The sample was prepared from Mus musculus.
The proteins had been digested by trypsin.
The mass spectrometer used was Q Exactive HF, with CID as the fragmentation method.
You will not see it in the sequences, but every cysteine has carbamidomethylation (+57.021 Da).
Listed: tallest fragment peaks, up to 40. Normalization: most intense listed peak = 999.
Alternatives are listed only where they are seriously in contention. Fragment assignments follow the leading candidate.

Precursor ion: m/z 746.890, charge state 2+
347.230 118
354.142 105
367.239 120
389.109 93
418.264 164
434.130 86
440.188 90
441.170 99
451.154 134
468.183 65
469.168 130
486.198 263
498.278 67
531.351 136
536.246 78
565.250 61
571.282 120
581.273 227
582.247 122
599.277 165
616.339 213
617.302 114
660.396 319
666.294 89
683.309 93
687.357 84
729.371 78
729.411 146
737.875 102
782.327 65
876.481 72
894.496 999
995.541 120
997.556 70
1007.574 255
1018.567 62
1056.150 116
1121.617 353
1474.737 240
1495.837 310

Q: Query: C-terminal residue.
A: Lysine (K).

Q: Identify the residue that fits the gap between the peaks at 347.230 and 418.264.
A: The distance between the peaks is 71.034, which fits the residue mass of alanine (A), 71.037.

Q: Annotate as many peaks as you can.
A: y3 +SLK = 347.230 | y4 +A = 418.264 | y5 +L = 531.351 | y6 +E = 660.396 | y8 +FS = 894.496 | y9 +L = 1007.574 | y10 +N = 1121.617 | b4 = 486.198 | b5 +L = 599.277 | y7-H2O = 729.411 | y8-H2O = 876.481 | y11-H2O++ = 616.339 | b3-H2O = 354.142 | b4-H2O = 468.183 | b4-NH3 = 469.168 | b5-H2O = 581.273 | b5-NH3 = 582.247 | a5 = 571.282 | p-H2O++ = 737.875

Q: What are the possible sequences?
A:
1. ENQNLFSELASLK | very high, 99%

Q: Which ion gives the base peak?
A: Identity of m/z 894.496: y8 - the last 8 residues (FSELASLK), charge 1+.

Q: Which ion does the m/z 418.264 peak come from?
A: m/z: 418.264 | Ion: y4 | Description: the last 4 residues (ASLK), charge 1+

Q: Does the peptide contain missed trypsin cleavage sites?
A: No, none.